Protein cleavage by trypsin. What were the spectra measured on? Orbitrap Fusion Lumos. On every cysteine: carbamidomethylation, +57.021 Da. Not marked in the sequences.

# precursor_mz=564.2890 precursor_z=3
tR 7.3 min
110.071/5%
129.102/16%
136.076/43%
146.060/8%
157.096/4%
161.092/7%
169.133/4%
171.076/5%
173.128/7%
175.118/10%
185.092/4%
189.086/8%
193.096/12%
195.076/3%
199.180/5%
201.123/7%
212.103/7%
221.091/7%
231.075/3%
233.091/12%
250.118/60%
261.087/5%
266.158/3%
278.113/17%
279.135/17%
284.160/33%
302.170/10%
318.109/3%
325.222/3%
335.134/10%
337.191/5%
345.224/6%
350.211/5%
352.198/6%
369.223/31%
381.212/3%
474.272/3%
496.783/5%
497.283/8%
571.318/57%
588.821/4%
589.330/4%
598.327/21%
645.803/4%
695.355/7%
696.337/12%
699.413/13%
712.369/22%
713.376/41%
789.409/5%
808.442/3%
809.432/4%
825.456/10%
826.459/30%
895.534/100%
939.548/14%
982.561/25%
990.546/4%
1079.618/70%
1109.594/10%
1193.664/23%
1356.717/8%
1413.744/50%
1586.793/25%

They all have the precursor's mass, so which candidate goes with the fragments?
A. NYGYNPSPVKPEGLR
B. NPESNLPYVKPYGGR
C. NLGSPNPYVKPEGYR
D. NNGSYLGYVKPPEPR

Answer A: NYGYNPSPVKPEGLR.

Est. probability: 99%
Annotated peaks: 136.076 is imm. Y, 157.096 is internal-PS-CO, 175.118 is y1, 185.092 is internal-PS, 193.096 is internal-YG-CO, 212.103 is internal-NP, 221.091 is internal-YG, 250.118 is a2, 261.087 is b2-NH3, 278.113 is b2, 284.160 is internal-SPV, 318.109 is b3-NH3, 325.222 is internal-PVK, 335.134 is b3, 345.224 is y3, 350.211 is y6^2+, 381.212 is internal-PSPV, 571.318 is y5, 588.821 is y11-NH3^2+, 699.413 is y6, 895.534 is y8, 982.561 is y9, 1079.618 is y10, 1193.664 is y11, 1356.717 is y12, 1413.744 is y13